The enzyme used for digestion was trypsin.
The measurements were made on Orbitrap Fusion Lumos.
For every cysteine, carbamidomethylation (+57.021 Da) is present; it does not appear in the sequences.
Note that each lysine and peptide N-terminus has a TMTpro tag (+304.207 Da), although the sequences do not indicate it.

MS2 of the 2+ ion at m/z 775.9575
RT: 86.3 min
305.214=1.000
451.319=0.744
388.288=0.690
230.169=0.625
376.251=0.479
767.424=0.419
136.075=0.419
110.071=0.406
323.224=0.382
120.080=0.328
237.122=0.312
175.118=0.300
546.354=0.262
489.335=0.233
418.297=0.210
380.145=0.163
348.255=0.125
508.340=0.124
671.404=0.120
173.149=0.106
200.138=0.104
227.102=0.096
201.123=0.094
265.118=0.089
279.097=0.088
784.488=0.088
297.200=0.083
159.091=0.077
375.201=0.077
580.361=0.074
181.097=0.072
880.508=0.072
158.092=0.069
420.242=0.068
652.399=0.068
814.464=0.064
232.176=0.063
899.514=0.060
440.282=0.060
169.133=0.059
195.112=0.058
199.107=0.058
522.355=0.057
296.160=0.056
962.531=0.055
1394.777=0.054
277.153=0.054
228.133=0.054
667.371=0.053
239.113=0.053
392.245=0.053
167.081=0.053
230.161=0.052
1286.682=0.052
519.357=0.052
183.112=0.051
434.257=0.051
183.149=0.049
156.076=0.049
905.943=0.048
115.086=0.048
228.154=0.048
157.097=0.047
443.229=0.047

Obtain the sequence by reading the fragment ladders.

Charge 2+ and m/z 775.9575 put the neutral mass of the precursor at 1549.900 Da.

y series, read from the C-terminus, starting from water plus a proton (19.018):
y1 451.319: +432.301 = K(+304.21)
y2 508.340: +57.021 = G
y3 671.404: +163.064 = Y
y4 784.488: +113.084 = L/I
y5 899.514: +115.026 = D
Difference between MH+ and the last y ion: 651.39 = a gap (residues unknown)

Stepping through the b ions from the N-terminus, beginning from a proton (1.007):
b1 376.251: +375.244 = A with the terminal +304.21
b2 489.335: +113.084 = L/I
b3 652.399: +163.064 = Y
b4 767.424: +115.025 = D
b5 880.508: +113.084 = L/I
From the end of the b ladder to the whole peptide (MH+, less water): 652.39 = a gap (residues unknown)

Matched peptide: AIYDIYGK. Calculated mass: 1549.900 Da. The steps do not tell L from I, so the letters chosen there are not shown by the ladders.

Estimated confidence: confident
Identified fragments:
451.319,y1 +K
508.340,y2 +G
671.404,y3 +Y
784.488,y4 +I
899.514,y5 +D
376.251,b1 +A
489.335,b2 +I
652.399,b3 +Y
767.424,b4 +D
880.508,b5 +I
348.255,a1
136.075,immonium Y
305.214,intact tag